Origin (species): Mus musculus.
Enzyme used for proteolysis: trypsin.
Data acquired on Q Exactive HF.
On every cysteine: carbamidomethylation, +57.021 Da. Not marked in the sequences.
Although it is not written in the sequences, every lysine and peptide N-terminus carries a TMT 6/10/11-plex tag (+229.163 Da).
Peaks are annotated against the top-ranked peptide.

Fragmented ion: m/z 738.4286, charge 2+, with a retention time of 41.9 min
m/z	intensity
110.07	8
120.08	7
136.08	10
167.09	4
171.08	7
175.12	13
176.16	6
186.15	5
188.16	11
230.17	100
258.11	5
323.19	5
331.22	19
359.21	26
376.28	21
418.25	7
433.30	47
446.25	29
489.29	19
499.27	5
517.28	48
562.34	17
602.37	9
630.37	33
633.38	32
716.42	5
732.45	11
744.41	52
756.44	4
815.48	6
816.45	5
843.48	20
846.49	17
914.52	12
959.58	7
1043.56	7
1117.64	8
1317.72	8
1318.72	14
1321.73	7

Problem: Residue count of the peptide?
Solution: 10 residues.

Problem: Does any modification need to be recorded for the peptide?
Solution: None to report.

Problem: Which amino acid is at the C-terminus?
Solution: K (lysine).

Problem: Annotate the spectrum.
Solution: whole tag 230.17; int. AEG 258.11; a(1) 331.22; b(1) 359.21; y(1) 376.28; a(2) 418.25; y(2) 433.30; b(2) 446.25; a(3) 489.29; b(3)-H2O 499.27; b(3) 517.28; y(3) 562.34; a(4) 602.37; b(4) 630.37; y(4) 633.38; a(5) 716.42; y(5) 732.45; b(5) 744.41; a(6) 815.48; b(6) 843.48; y(6) 846.49; b(7) 914.52; y(7) 959.58; b(8) 1043.56; y(9) 1117.64

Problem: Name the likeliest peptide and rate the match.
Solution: ESAINVAEGK
Confidence: 0.99

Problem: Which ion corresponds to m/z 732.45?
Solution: m/z 732.45: y(5), the last 5 residues (VAEGK), charge 1+.

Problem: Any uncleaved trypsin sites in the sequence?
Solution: Zero missed sites.

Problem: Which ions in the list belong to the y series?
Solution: y1, y2, y3, y4, y5, y6, y7 and y9.